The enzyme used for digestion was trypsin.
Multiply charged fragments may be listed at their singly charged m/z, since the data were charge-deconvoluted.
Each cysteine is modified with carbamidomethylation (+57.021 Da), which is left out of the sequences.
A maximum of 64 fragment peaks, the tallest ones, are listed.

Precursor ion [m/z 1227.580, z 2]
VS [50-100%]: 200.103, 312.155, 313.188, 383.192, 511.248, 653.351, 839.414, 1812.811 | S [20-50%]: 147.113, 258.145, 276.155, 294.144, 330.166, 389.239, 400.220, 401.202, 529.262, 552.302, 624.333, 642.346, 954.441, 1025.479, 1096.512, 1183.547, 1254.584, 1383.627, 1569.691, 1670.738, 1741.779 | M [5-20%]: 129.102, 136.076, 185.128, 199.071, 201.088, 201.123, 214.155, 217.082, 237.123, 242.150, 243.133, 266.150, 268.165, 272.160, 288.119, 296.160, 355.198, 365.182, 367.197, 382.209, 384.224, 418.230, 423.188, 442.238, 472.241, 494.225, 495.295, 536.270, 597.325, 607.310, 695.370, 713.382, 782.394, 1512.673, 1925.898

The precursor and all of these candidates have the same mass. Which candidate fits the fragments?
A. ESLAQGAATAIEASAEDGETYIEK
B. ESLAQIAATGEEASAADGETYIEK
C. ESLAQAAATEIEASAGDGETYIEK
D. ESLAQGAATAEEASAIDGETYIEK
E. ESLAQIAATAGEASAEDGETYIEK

Chosen: B (ESLAQIAATGEEASAADGETYIEK).

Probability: 0.99
Labelled peaks: 129.102 is y1-H2O, 136.076 is imm. Y, 147.113 is y1, 185.128 is internal-LA, 199.071 is b2-H2O, 200.103 is internal-AQ, 201.088 is internal-EA, 201.123 is internal-SL, 214.155 is internal-QI-CO, 217.082 is b2, 242.150 is internal-QI, 243.133 is internal-IE, 258.145 is y2-H2O, 272.160 is internal-SLA, 276.155 is y2, 288.119 is internal-TGE, 312.155 is b3-H2O, 313.188 is internal-LAQ, 330.166 is b3, 383.192 is b4-H2O, 384.224 is internal-AQIA, 389.239 is y3, 400.220 is internal-SLAQ, 401.202 is b4, 511.248 is b5-H2O, 529.262 is b5, 552.302 is y4, 624.333 is b6-H2O, 642.346 is b6, 653.351 is y5, 695.370 is b7-H2O, 713.382 is b7, 782.394 is y6, 839.414 is y7, 954.441 is y8, 1025.479 is y9, 1096.512 is y10, 1183.547 is y11, 1254.584 is y12, 1383.627 is y13, 1512.673 is y14, 1569.691 is y15, 1670.738 is y16, 1741.779 is y17, 1812.811 is y18, 1925.898 is y19